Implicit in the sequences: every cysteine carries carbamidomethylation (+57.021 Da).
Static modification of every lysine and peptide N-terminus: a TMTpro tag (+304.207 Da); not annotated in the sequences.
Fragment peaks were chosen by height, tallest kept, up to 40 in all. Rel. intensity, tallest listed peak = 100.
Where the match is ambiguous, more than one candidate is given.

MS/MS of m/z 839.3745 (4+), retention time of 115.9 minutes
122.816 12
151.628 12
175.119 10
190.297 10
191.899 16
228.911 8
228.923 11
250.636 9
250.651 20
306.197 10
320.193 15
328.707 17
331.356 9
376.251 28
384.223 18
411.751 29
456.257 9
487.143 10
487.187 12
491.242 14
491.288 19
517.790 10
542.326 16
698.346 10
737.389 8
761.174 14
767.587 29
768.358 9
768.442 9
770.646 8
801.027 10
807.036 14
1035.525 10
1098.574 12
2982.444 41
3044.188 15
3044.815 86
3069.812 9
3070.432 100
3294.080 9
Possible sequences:
1. APS[+79.9663]PQPGLGS[+79.9663]IHADS[+79.9663]PPS[+79.9663]PDPIRPPSR	highly likely, 90%
Intensity explained: 16%
Bonds covered: 6 of 26
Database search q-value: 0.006
Source protein: Delphilin (Grid2ip, Q0QWG9)
Position in protein: 630-656
Organism: Mus musculus
Measured neutral mass: 3353.469 Da
Peaks accounted for:
175.12,y1
376.25,b1
411.75,y7^2
456.26,y4
517.79,y9^2
542.33,b3-H3PO4
698.35,y12^2

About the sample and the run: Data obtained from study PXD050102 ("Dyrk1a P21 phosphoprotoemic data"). The origin of the sample is Mus musculus. The study characterises knock-in mice carrying a human autism-linked Dyrk1a frameshift mutation (I48K) and tests whether early chronic lithium treatment rescues their phenotypes. Whole-brain phospho-proteomes were compared between wild-type and mutant mice, vehicle- or lithium-treated, at postnatal day 21. Only two fraction runs are deposited, so each run likely holds several conditions. Whole brains snap-frozen, trypsin-digested, fractionated by solid-phase extraction; phosphopeptides enriched by site-specific antibody immunoaffinity (protein A beads); LC-MS/MS on Orbitrap Fusion. Recorded for this sample: material: whole brain; time: postnatal day 21; extract: phosphopeptide immunoaffinity enrichment. Digestion: trypsin. Measured on Orbitrap Fusion (HCD).